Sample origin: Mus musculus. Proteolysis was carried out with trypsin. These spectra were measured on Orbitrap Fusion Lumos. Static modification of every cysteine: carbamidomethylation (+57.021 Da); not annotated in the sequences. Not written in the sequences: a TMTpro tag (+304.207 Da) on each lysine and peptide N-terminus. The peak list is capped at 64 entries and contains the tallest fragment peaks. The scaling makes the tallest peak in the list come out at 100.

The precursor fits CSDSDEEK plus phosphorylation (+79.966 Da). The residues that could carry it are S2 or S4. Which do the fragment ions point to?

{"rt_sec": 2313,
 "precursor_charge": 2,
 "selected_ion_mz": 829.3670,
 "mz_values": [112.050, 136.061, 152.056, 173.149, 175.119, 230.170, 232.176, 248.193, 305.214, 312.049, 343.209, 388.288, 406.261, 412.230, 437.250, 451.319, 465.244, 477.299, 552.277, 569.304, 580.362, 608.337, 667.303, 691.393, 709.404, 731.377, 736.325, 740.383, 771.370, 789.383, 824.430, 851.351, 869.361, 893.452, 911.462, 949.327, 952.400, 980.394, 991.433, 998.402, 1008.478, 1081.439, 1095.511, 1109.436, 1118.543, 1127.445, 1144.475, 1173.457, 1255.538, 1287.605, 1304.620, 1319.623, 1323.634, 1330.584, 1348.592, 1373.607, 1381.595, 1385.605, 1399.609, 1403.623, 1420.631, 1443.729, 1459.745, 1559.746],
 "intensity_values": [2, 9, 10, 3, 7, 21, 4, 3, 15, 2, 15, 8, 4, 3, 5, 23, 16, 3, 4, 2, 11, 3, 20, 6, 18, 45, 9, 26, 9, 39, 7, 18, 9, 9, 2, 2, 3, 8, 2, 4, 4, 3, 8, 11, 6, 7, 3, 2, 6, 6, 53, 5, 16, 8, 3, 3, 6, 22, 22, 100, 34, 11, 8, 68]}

Supporting ion data: b2 at 552.277, b3 at 667.303 and y5 at 991.433. Fit: S4, not S2. The modification is placed on S4, which gives CSDS(+79.97)DEEK.

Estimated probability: 99%
Ion assignments: 305.214: cleaved tag, 437.250: a1, 451.319: y1, 465.244: b1, 552.277: b2, 580.362: y2, 667.303: b3, 691.393: y3-18, 709.404: y3, 736.325: b4-98, 824.430: y4, 851.351: b5-98, 893.452: y5-98, 949.327: b5, 980.394: b6-98, 991.433: y5, 1008.478: y6-98, 1095.511: y7-98, 1109.436: b7-98